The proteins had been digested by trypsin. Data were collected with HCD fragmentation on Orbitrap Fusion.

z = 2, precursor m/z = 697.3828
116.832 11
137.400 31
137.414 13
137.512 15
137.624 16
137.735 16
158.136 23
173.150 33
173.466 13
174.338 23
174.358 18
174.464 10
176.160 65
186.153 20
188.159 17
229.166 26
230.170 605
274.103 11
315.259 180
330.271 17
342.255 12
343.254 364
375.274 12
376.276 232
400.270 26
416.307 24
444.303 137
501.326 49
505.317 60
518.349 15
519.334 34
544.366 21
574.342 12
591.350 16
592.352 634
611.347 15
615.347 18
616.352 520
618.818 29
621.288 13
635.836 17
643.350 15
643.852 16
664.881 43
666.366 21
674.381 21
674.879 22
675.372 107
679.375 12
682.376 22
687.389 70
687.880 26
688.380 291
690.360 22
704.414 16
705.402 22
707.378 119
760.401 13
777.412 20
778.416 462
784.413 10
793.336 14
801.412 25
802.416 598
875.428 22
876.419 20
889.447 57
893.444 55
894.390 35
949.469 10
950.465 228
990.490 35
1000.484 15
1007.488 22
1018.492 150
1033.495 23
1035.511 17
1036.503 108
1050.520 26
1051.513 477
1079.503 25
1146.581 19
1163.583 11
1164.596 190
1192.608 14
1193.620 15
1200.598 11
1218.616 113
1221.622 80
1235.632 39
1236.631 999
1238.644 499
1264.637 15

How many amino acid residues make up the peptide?
Residues: 9.

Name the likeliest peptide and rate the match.
* (tmt)-LTGDADSEK(tmt): 0.99

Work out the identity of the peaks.
y3 at 592.352 | whole tag at 230.170 | b6 at 802.416 | b4 at 616.352 | y8 at 1051.513 | y5 at 778.416 | b1 at 343.254 | parent-H2O++ at 688.380 | y1 at 376.276 | y7 at 950.465 | a1 at 315.259 | b8 at 1018.492 | b2 at 444.303 | y4 at 707.378 | b5 at 687.389 | y2 at 505.317 | b7 at 889.447 | y6 at 893.444 | b3 at 501.326 | a8 at 990.490 | a2 at 416.307 | y8-H2O at 1033.495 | y6-H2O at 875.428 | y6-NH3 at 876.419 | b8-H2O at 1000.484 | y5-H2O at 760.401 | y3-H2O at 574.342 | internal-TGD at 274.103

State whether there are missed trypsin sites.
No.